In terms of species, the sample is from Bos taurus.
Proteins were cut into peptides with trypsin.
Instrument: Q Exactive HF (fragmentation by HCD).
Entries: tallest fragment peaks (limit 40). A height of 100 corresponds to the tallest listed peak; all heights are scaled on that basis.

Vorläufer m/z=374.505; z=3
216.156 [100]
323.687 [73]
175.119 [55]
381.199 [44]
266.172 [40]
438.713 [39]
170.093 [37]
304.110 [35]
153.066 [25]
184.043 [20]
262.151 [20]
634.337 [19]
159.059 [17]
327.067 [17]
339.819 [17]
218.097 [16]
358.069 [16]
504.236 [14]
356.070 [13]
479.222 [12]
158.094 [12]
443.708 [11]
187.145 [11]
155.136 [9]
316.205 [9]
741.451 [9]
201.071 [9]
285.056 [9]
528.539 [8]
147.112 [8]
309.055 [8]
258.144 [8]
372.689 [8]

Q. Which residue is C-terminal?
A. R (arginine).

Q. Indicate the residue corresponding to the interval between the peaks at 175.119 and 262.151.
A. Gap of 87.032 observed, consistent with residue mass 87.032 for serine (S).

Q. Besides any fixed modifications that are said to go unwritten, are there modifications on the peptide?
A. None to report.

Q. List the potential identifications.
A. NMDDDRISR
Probability: 0.99

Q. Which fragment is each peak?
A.
158.09,y1-17
175.12,y1
218.10,a2
262.15,y2
266.17,y4^2
323.69,y5^2
372.69,y6-17^2
381.20,y6^2
438.71,y7^2
504.24,y8^2

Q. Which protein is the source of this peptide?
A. Eukaryotic translation initiation factor 3 subunit A (EIF3A, A0AAA9S6A7), residues 1121 to 1129.